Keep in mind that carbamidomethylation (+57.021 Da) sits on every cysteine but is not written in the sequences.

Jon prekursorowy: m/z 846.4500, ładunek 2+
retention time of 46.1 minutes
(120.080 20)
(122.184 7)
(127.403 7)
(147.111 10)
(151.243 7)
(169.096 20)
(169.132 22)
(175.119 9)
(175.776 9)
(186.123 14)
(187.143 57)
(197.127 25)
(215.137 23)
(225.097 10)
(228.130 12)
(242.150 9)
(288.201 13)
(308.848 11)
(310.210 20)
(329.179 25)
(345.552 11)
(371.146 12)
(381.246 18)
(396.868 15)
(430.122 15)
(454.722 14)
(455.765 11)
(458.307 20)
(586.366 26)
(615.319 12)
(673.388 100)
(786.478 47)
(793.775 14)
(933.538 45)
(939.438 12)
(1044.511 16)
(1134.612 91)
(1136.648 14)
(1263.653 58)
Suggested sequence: TLNVESNFISGAGILR with an M+1 precursor (fairly confident, 90%)
Formula: C74H123N21O24
Theoretical neutral mass: 1689.9050 Da
Matched intensity: 66%
Cleavages seen: 11 of 15
Protein match: Tropomodulin-1 (TMOD1, P28289)
Organism: Homo sapiens
Precursor neutral mass: 1690.885 Da (M+1 peak)
Order not shown by the fragments: T1-L2, S6-N7, G11-A12, G13-I14
Peaks accounted for: y7 at 673.388; y11 at 1134.612; y12 at 1263.653; a2 at 187.143; y8 at 786.478; y9 at 933.538; y6 at 586.366; b2-H2O at 197.127; b3 at 329.179; b2 at 215.137; y4 at 458.307; Imm-F at 120.080; y2 at 288.201; int LN at 228.130; y1 at 175.119; int AGI at 242.150

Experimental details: The sample is from Homo sapiens. Proteolysis: trypsin. Fragmentation = HCD.